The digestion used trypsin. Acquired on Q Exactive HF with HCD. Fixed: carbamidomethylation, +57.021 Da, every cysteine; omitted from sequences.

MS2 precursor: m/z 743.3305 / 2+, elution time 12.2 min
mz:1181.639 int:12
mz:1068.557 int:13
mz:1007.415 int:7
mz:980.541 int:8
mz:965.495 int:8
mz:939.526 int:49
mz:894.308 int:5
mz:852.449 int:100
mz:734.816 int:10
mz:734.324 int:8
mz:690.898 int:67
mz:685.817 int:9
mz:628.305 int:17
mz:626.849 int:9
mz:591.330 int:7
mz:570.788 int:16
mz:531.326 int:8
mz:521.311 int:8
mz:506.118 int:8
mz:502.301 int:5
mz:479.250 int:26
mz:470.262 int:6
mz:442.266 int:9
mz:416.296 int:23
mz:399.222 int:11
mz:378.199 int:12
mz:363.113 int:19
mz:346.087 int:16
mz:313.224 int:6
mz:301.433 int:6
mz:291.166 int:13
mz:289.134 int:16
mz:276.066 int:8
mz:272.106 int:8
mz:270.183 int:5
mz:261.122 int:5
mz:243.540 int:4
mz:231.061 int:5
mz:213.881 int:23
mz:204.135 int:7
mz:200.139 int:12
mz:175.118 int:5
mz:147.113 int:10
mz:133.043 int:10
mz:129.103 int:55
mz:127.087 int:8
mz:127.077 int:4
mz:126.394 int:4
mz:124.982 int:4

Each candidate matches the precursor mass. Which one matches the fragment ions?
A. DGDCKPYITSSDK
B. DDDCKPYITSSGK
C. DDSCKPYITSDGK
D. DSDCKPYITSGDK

B
Matched b and y ion counts: 2 for A, 14 for B, 5 for C and 2 for D.

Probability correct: 0.99
Fragment assignments:
147.113 y1
204.135 y2
291.166 y3
378.199 y4
479.250 y5
852.449 y8
980.541 y9
570.788 y10^2
628.305 y11^2
685.817 y12^2
231.061 b2
346.087 b3
506.118 b4
1007.415 b8
129.103 y1-H2O
734.324 parent-H2O^2
734.816 parent-NH3^2
502.301 int(KPYI)
133.043 Imm-C(cam)